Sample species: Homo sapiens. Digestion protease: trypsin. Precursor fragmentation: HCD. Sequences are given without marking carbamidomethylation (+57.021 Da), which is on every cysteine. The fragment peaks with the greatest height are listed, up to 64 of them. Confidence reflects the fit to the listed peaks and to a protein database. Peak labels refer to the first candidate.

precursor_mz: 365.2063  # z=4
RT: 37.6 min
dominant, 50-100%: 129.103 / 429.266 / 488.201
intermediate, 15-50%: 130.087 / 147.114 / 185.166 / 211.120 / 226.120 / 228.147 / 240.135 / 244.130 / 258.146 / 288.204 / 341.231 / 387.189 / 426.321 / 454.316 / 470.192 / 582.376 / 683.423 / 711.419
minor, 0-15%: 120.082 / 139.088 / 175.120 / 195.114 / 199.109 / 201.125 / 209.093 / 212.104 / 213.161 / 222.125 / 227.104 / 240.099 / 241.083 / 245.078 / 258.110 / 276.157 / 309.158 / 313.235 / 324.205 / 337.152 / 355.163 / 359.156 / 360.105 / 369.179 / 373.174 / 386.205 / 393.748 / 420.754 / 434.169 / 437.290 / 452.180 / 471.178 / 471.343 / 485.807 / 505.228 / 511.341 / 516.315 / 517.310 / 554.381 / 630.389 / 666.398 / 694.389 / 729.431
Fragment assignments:
147.114 y1+ +K
276.157 y2+ +E
630.389 y5+ +LLQ
393.748 y6++ +R
429.266 y7++ +A
485.807 y8++ +I
324.205 y8+++
244.130 b2+ +KD
373.174 b3+ +E
488.201 b4+ +D
129.103 y1-H2O+
130.087 y1-NH3+
258.146 y2-H2O+
386.205 y3-H2O+
387.189 y3-NH3+
420.754 y7-NH3++
226.120 b2-H2O+
227.104 b2-NH3+
355.163 b3-H2O+
470.192 b4-H2O+
471.178 b4-NH3+
228.147 internal AR
240.099 internal QE-H2O
245.078 internal DE
258.110 internal QE
341.231 internal IAR
360.105 internal DED
454.316 internal IARL
511.341 internal RLLQ
Best candidate: KDEDIARLLQEK (0.99)
Modified residues: none
Formula: C62H108N18O22
Intensity explained: 61%
Cleavages seen: 8 of 11
Species: Homo sapiens
Measured neutral mass: 1456.796 Da